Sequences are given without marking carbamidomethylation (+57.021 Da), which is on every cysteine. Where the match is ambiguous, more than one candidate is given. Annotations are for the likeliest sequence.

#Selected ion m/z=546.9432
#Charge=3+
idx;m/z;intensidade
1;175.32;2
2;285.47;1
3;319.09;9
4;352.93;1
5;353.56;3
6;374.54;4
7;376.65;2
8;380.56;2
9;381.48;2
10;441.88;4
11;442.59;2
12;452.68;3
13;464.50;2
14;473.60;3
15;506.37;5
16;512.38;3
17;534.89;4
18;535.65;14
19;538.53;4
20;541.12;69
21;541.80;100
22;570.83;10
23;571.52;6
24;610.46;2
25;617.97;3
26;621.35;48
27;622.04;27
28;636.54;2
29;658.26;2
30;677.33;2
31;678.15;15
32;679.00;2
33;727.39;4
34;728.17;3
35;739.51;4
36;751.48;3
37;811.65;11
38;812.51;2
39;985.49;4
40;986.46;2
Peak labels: {"175.32": "y1 +R", "374.54": "y3 +AK", "473.60": "y4 +V", "636.54": "y5 +Y", "319.09": "y5^2", "751.48": "y6 +D", "441.88": "y7^2 +M", "506.37": "y8^2 +E", "570.83": "y9^2 +E", "621.35": "y10^2 +T", "678.15": "y11^2 +I", "452.68": "y11^3", "610.46": "b6-18", "739.51": "b7-18", "541.12": "prec-18^3"}
What it could be:
1. QGVITEEMDYVAKR, 99%
Modified residues: none; Elemental formula: C70H115N19O24S; Precursor error: -0.3 ppm; Intensity explained: 47%; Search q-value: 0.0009; From protein: Phosphomethylpyrimidine synthase (thiC, B1XIG4); Location: 23-36; Precursor neutral mass: 1637.808 Da; Order not fixed by the main ion series: Q1-V3, A12-K13

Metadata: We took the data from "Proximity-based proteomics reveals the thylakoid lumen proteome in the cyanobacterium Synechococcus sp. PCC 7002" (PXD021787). The study's record names Synechococcus sp. and Picosynechococcus sp. PCC 7002. Sample conditions: strain: PCC 7002; material: cells; medium: A+ medium, 37 °C, continuous light; treatment: biotin-phenol 2.5 mM 30 min then H2O2 10 mM 1 min (APEX2 labelling); extract: streptavidin enrichment of biotinylated proteins, on-bead trypsin digest. The protein sample was treated with trypsin for digestion. Mass spectrometer used: Q Exactive HF-X. Fragments were measured at unit resolution, so match them within 0.5 m/z.